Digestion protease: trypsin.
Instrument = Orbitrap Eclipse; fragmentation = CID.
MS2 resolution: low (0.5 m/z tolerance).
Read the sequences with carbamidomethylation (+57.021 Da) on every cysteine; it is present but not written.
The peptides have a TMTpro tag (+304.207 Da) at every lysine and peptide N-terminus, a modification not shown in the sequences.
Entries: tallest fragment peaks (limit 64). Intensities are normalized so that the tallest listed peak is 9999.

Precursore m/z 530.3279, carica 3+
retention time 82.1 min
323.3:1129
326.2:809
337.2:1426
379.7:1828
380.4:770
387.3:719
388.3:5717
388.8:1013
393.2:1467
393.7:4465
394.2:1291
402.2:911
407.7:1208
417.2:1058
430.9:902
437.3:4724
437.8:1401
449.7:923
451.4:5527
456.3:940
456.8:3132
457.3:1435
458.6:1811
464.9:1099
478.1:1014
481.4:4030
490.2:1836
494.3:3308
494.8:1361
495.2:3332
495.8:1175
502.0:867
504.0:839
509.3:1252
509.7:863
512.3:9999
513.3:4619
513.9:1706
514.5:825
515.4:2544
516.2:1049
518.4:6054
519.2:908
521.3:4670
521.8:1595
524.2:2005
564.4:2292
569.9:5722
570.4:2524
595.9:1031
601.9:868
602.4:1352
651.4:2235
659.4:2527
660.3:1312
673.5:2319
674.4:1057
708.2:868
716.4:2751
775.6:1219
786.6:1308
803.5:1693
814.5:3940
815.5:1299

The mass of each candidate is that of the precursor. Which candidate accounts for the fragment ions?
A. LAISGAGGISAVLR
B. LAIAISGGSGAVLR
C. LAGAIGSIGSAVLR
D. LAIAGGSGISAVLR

Answer B: LAIAISGGSGAVLR. Tally of matched b and y ions: 4 for A, 11 for B, 5 for C and 6 for D.

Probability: 0.99
Assignments:
- y3, 387.3
- y9++, 402.2
- y11++ or b8++, 494.3
- y5, 515.4
- b11++, 601.9
- y6 or b3, 602.4
- b12++, 651.4
- y7, 659.4
- y7 iso1, 660.3
- b4, 673.5
- b4 iso1, 674.4
- b13++, 708.2
- y8, 716.4
- b5, 786.6
- y9, 803.5